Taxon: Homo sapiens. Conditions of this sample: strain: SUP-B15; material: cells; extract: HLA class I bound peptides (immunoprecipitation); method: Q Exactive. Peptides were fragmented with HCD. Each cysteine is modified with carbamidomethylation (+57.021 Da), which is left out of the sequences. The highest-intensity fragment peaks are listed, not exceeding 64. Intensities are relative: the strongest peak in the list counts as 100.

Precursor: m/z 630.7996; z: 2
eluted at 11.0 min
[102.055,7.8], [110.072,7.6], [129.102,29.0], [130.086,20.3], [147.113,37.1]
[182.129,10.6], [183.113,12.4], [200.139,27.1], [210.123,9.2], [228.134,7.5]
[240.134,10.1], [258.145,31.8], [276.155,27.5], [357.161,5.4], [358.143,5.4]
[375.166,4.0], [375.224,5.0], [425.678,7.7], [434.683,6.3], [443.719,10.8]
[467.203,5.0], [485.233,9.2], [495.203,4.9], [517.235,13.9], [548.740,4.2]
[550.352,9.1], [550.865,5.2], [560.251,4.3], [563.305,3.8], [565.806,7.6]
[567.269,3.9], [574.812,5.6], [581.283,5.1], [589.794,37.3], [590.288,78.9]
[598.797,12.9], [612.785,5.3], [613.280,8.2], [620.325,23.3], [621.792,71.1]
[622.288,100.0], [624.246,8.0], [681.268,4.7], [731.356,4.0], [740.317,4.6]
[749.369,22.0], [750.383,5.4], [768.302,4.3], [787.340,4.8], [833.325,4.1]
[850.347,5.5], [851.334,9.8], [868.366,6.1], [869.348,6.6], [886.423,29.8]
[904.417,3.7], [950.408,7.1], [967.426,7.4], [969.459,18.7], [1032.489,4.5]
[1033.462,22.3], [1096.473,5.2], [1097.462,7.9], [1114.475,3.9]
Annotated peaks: y1 147.113, y2 276.155, y3 375.224, y5 563.305, y6 620.325, y7 749.369, y8 886.423, y8++ 443.719, y9 1033.462, y9++ 517.235, b2 228.134, b3 375.166, b10 1114.475, y1-H2O 129.102, y1-NH3 130.086, y2-H2O 258.145, y7-H2O 731.356, y9-CH4SO 969.459, y9-CH4SO++ 485.233, b2-H2O 210.123, b3-H2O 357.161, b3-NH3 358.143, b4-NH3 495.203, b5-NH3 624.246, b6-NH3 681.268, b7-NH3 768.302, b8-H2O 868.366, b8-NH3 869.348, b8-H2O++ 434.683, b9-H2O 967.426, b10-H2O 1096.473, b10-NH3 1097.462, b10-H2O++ 548.740, a2 200.139, prec-CH4SO++ 598.797, prec-H2O++ 621.792, prec-NH3++ 622.288, immonium E 102.055, immonium H 110.072
Suggested sequence: QVM[Oxidation]HEGSTVEK
Confidence: almost certain, 99%
Other candidates: none found
Modifications: oxidation on M3
Mass error: +2.4 ppm
Intensity explained: 71%